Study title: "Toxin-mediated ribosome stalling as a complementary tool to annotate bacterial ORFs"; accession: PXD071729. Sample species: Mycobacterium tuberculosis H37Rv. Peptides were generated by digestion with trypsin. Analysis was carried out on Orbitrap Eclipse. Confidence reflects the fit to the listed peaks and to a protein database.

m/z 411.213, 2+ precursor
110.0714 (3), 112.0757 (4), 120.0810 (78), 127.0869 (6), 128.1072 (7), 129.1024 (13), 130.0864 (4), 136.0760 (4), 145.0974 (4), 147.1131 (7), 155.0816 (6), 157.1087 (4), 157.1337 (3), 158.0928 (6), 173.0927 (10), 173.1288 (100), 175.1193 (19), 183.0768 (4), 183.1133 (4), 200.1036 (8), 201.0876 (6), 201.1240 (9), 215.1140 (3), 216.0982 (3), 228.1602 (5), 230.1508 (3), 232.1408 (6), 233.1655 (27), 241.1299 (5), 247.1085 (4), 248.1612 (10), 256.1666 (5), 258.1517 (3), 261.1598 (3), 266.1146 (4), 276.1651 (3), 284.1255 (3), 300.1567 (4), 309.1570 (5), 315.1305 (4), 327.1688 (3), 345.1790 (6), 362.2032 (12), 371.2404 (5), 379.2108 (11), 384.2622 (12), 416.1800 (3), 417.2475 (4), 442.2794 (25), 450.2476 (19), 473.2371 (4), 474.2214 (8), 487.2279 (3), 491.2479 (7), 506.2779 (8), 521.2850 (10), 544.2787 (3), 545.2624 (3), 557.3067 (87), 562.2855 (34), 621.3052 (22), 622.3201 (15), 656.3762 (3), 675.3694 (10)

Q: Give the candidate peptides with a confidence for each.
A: TVDALM(ox)R
Conf.: high
Other candidates: -

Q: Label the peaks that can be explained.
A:
* 157.1087 = y1-18
* 158.0928 = y1-17
* 173.1288 = a2
* 175.1193 = y1
* 183.1133 = b2-18
* 201.1240 = b2
* 300.1567 = int(DAL)
* 371.2404 = y3-64
* 379.2108 = precursor-64(2+)
* 442.2794 = y4-64
* 506.2779 = y4
* 557.3067 = y5-64
* 621.3052 = y5
* 656.3762 = y6-64

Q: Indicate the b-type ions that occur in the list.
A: b2.

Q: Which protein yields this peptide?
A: Small ribosomal subunit protein uS10 (rpsJ, P9WH67), residues 83 to 89.